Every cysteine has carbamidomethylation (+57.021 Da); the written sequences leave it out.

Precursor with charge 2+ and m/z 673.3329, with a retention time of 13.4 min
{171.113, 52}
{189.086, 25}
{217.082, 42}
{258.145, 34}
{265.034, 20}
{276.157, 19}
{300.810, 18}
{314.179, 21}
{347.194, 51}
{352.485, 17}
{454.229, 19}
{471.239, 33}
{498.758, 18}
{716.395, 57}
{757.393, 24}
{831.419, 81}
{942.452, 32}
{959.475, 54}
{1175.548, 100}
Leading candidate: AVSEQDGQALAEK
ID confidence: almost certain, 99%
Other candidates: none found
Monoisotopic mass: 1344.6521 Da
Bond coverage: 7 of 12
Protein: Ras-related protein Rab11A (LOC104242409, A0A1U7XXW0)
Position in protein: 134-146
Precursor neutral mass: 1344.651 Da
Marked peaks: 171.113 is b2+, 189.086 is internal SE-CO, 217.082 is internal SE, 258.145 is b3+, 276.157 is y2+, 347.194 is y3+, 471.239 is y9-H2O++, 716.395 is y7+, 831.419 is y8+, 942.452 is y9-NH3+, 959.475 is y9+, 1175.548 is y11+

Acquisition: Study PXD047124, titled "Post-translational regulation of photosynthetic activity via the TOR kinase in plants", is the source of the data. Organism of origin: Nicotiana benthamiana. Conditions of this sample: material: leaf; treatment: biotin labelling; extract: streptavidin enrichment of biotinylated proteins. The protease here was trypsin. These are HCD spectra acquired on Q Exactive.